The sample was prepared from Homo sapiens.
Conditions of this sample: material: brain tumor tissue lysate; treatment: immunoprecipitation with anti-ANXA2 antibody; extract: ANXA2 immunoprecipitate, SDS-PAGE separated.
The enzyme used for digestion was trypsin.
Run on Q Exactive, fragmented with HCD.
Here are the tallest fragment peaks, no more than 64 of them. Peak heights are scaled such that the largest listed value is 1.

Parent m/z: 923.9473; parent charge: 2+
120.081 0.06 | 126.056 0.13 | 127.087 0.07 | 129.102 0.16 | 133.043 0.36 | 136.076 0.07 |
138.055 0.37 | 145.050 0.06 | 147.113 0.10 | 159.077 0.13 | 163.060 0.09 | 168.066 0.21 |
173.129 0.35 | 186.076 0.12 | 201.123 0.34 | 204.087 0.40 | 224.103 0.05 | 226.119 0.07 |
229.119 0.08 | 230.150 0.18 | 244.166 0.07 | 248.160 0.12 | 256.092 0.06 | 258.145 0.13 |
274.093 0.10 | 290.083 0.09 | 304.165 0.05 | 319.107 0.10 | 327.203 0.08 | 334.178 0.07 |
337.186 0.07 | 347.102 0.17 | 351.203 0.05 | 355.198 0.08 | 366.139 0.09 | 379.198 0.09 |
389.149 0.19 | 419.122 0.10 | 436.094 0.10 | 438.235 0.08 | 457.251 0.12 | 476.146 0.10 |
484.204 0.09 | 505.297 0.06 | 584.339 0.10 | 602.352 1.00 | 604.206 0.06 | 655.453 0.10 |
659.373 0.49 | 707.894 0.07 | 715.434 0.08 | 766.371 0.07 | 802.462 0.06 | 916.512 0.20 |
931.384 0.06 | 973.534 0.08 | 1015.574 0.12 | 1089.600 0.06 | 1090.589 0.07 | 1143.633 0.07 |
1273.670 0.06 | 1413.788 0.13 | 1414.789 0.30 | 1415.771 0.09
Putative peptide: DIC(cam)E(cam)EQVNSLPGSITK (speculative); alternatively DIC(cam)EE(cam)QVNSLPGSITK (speculative)
These differ only in where the modification sits.
Assignments (first sequence): 147.11 (y1) | 248.16 (y2) | 505.30 (y5) | 602.35 (y6) | 715.43 (y7) | 802.46 (y8) | 916.51 (y9) | 1015.57 (y10) | 1143.63 (y11) | 229.12 (b2) | 389.15 (b3) | 931.38 (b7) | 129.10 (y1-H2O) | 230.15 (y2-H2O) | 584.34 (y6-H2O) | 201.12 (a2) | 258.15 (int. GSI) | 355.20 (int. SLPG) | 476.15 (int. C(cam)E(cam)E) | 604.21 (int. C(cam)E(cam)EQ) | 133.04 (immonium C(cam))